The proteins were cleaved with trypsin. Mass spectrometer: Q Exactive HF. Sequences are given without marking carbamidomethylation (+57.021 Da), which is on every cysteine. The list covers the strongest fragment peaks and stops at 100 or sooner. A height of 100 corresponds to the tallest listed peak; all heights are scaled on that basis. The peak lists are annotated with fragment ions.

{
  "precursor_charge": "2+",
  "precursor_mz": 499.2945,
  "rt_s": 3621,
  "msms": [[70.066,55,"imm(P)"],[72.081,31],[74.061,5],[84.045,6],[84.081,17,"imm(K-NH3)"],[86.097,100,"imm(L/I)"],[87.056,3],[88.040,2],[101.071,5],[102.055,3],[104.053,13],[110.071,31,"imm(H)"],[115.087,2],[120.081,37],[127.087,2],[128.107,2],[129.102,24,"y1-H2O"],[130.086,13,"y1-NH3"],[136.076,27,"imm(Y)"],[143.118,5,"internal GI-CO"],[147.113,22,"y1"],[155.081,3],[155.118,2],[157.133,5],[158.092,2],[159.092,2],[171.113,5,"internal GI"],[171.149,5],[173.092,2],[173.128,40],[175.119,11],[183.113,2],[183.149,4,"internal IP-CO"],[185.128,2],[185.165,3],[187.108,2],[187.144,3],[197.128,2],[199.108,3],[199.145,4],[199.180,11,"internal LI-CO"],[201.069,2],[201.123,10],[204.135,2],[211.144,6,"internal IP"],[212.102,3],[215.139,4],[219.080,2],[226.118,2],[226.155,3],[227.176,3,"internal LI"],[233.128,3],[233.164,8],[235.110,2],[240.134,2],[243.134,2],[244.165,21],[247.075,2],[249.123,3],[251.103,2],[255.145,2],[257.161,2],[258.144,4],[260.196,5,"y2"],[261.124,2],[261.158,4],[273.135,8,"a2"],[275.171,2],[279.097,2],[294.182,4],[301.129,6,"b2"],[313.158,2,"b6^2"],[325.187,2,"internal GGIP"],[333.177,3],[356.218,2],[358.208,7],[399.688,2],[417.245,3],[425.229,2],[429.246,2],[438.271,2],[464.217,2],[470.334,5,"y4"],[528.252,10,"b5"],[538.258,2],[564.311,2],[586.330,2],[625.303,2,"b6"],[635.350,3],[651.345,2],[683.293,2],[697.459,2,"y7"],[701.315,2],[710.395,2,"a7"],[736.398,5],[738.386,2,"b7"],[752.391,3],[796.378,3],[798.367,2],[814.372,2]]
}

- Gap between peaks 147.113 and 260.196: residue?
  The step is 113.083; leucine or isoleucine (L/I) has residue mass 113.084 and matches it.

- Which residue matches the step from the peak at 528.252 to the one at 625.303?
  The spacing comes out at 97.051. That corresponds to proline (P), residue mass 97.053.

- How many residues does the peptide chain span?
  It has 9 residues.

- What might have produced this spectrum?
  HYGGIPLIK - 0.95